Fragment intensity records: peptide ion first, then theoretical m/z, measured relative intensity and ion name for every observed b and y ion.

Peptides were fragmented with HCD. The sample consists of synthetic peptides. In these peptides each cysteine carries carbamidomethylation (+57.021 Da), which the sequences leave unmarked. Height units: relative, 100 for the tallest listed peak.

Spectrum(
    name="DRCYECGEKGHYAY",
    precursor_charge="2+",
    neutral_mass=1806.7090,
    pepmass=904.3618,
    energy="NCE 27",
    ms2=[(272.135,3,"b2"),(416.182,3,"y3"),(432.166,2,"b3"),(553.241,9,"y4"),(595.229,3,"b4"),(610.262,11,"y5"),(696.775,45,"b11^2+"),(724.272,10,"b5"),(738.357,8,"y6"),(778.306,84,"b12^2+"),(813.825,100,"b13^2+"),(846.848,30,"y13^2+"),(884.303,4,"b6"),(924.421,3,"y8"),(1070.367,12,"b8"),(1084.452,3,"y9"),(1198.462,13,"b9"),(1255.483,5,"b10")]
)

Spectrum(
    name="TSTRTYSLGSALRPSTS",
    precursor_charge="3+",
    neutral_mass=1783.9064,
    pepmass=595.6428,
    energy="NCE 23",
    ms2=[(106.050,33,"y1"),(189.087,14,"b2"),(207.098,10,"y2"),(366.206,5,"y7^2+"),(391.182,52,"y4"),(399.193,14,"b7^2+"),(409.722,19,"y8^2+"),(438.233,24,"y9^2+"),(455.735,19,"b8^2+"),(484.246,19,"b9^2+"),(494.775,33,"y10^2+"),(527.762,29,"b10^2+"),(547.283,48,"y5"),(563.280,19,"b11^2+"),(660.367,100,"y6"),(697.873,90,"b13^2+"),(710.347,10,"b6"),(731.405,48,"y7"),(789.915,19,"b15^2+"),(797.379,48,"b7"),(798.921,14,"y15^2+"),(818.437,43,"y8"),(840.439,43,"b16^2+"),(842.437,10,"y16^2+"),(875.458,81,"y9"),(910.463,33,"b8"),(967.484,24,"b9"),(988.542,33,"y10"),(1125.553,5,"b11")]
)

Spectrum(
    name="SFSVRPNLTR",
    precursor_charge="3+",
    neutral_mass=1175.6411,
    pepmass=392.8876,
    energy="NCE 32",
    ms2=[(175.119,11,"y1"),(235.108,4,"b2"),(300.677,2,"y5^2+"),(378.727,3,"y6^2+"),(428.262,9,"y7^2+"),(471.778,100,"y8^2+"),(503.294,1,"y4"),(545.312,8,"y9^2+"),(600.346,19,"y5")]
)

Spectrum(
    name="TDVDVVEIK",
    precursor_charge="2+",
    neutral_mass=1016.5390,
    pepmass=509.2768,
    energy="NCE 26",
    ms2=[(147.113,5,"y1"),(217.082,77,"b2"),(260.197,14,"y2"),(316.150,10,"b3"),(389.239,9,"y3"),(401.239,6,"y7^2+"),(431.177,11,"b4"),(488.308,20,"y4"),(530.246,5,"b5"),(587.376,25,"y5"),(629.314,1,"b6"),(702.403,87,"y6"),(758.357,1,"b7"),(801.472,100,"y7"),(916.499,22,"y8")]
)

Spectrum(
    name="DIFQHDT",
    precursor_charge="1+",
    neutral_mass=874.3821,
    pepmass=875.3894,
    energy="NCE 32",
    ms2=[(229.118,26,"b2"),(372.151,100,"y3"),(376.187,20,"b3"),(500.210,10,"y4"),(504.245,5,"b4"),(641.304,18,"b5"),(647.278,17,"y5"),(756.331,25,"b6")]
)

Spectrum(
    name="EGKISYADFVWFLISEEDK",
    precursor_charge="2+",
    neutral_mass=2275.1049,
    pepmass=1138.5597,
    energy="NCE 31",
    ms2=[(147.113,10,"y1"),(262.140,24,"y2"),(315.166,38,"b3"),(391.182,17,"y3"),(428.250,88,"b4"),(515.282,29,"b5"),(520.225,18,"y4"),(607.257,100,"y5"),(633.324,4,"y10^2+"),(678.346,18,"b6"),(720.341,47,"y6"),(722.351,4,"b12^2+"),(749.383,14,"b7"),(833.425,38,"y7"),(835.435,5,"b14^2+"),(864.410,15,"b8"),(980.494,39,"y8"),(981.480,22,"y16^2+"),(1011.478,7,"b9"),(1045.528,4,"y17^2+"),(1074.038,2,"y18^2+"),(1110.547,14,"b10"),(1166.573,55,"y9"),(1265.641,18,"y10"),(1296.626,5,"b11"),(1412.710,15,"y11"),(1443.694,3,"b12"),(1527.737,13,"y12"),(1556.778,3,"b13"),(1598.774,16,"y13"),(1669.862,2,"b14"),(1761.837,6,"y14"),(1848.869,11,"y15"),(1961.953,2,"y16")]
)

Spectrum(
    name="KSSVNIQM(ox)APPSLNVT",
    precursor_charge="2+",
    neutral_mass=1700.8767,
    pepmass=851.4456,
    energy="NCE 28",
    ms2=[(120.066,2,"y1"),(216.134,3,"b2"),(219.134,8,"y2"),(303.166,1,"b3"),(333.177,6,"y3"),(402.235,10,"b4"),(446.261,2,"y4"),(452.731,7,"b8^2+"),(488.250,8,"b9^2+"),(516.278,6,"b5"),(536.776,12,"b10^2+"),(585.303,4,"b11^2+"),(628.819,10,"b12^2+"),(629.362,28,"b6"),(630.346,12,"y6"),(685.361,6,"b13^2+"),(727.398,93,"y7"),(742.382,24,"b14^2+"),(757.420,11,"b7"),(791.917,42,"b15^2+"),(798.436,9,"y8"),(904.456,14,"b8"),(945.471,2,"y9"),(975.493,100,"b9"),(1072.546,9,"b10"),(1073.530,6,"y10"),(1169.598,1,"b11"),(1256.630,6,"b12"),(1369.714,7,"b13"),(1483.757,2,"b14")]
)

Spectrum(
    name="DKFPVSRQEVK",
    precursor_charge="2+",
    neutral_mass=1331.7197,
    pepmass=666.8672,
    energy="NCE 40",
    ms2=[(147.113,24,"y1"),(244.129,37,"b2"),(246.181,9,"y2"),(375.224,1,"y3"),(391.198,34,"b3"),(423.246,4,"y7^2+"),(471.772,17,"y8^2+"),(503.282,2,"y4"),(545.306,6,"y9^2+"),(587.319,2,"b5"),(659.383,3,"y5"),(746.416,11,"y6"),(845.484,11,"y7"),(942.537,100,"y8"),(1087.553,4,"b9"),(1089.605,17,"y9")]
)

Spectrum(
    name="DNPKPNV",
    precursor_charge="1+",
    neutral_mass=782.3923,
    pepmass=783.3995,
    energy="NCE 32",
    ms2=[(230.077,72,"b2"),(232.129,7,"y2"),(327.130,21,"b3"),(329.182,100,"y3"),(455.225,22,"b4"),(457.277,13,"y4"),(552.278,9,"b5"),(554.330,66,"y5"),(666.321,6,"b6"),(668.373,15,"y6")]
)

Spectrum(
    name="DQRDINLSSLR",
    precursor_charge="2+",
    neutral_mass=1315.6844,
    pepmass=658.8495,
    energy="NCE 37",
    ms2=[(175.119,24,"y1"),(244.093,5,"b2"),(288.203,3,"y2"),(371.678,1,"b6^2+"),(375.235,3,"y3"),(400.194,6,"b3"),(462.267,9,"y4"),(515.221,5,"b4"),(537.307,4,"y9^2+"),(575.351,6,"y5"),(601.336,100,"y10^2+"),(689.394,16,"y6"),(742.348,7,"b6"),(802.478,14,"y7"),(855.432,2,"b7"),(917.505,17,"y8"),(942.464,2,"b8"),(1029.496,4,"b9"),(1142.580,1,"b10")]
)

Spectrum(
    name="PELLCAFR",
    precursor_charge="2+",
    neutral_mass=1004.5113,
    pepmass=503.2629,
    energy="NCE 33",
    ms2=[(175.119,10,"y1"),(227.103,76,"b2"),(322.187,4,"y2"),(333.673,1,"y5^2+"),(340.187,29,"b3"),(393.224,9,"y3"),(453.271,3,"b4"),(553.255,46,"y4"),(666.339,56,"y5"),(779.423,100,"y6"),(908.466,66,"y7")]
)